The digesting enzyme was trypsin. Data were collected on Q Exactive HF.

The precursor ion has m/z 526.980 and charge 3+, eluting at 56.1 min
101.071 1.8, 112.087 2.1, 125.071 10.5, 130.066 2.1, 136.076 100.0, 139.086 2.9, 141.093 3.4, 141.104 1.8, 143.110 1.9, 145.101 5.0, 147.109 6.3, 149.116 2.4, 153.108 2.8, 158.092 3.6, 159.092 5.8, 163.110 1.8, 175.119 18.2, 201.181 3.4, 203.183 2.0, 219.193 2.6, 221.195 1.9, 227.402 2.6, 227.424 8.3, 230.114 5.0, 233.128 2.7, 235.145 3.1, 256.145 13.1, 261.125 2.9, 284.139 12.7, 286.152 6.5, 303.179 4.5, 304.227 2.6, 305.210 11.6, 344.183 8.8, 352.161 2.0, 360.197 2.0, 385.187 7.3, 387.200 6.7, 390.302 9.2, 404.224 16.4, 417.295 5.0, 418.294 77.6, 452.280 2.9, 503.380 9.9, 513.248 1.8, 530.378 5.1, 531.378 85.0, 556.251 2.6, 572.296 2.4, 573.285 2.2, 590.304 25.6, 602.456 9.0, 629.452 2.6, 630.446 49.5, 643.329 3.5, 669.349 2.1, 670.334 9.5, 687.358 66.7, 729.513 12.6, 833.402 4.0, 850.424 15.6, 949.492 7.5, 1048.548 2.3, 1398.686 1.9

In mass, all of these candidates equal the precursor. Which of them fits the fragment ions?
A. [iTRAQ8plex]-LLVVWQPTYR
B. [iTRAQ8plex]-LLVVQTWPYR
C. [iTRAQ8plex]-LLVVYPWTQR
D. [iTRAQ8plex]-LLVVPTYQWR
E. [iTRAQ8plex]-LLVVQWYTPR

Choice C, [iTRAQ8plex]-LLVVYPWTQR.

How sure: 99%
Interpreted peaks:
136.076	Y immonium
531.378	b2
418.294	b1
687.358	y5
630.446	b3
590.304	y4
175.119	y1
404.224	y3
850.424	y6
256.145	int PW-CO
284.139	int PW
729.513	b4
305.210	tag ion
503.380	a2
670.334	y5-NH3
390.302	a1
602.456	a3
344.183	y5++
949.492	y7
385.187	int PWT
387.200	y3-NH3
286.152	y2-NH3
159.092	W immonium
230.114	int TQ
303.179	y2
833.402	y6-NH3
158.092	y1-NH3
261.125	int YP
233.128	int YP-CO
572.296	y4-H2O
1048.548	y8
573.285	y4-NH3
669.349	y5-H2O
112.087	R-NH3 immonium
513.248	int PWTQ
101.071	Q immonium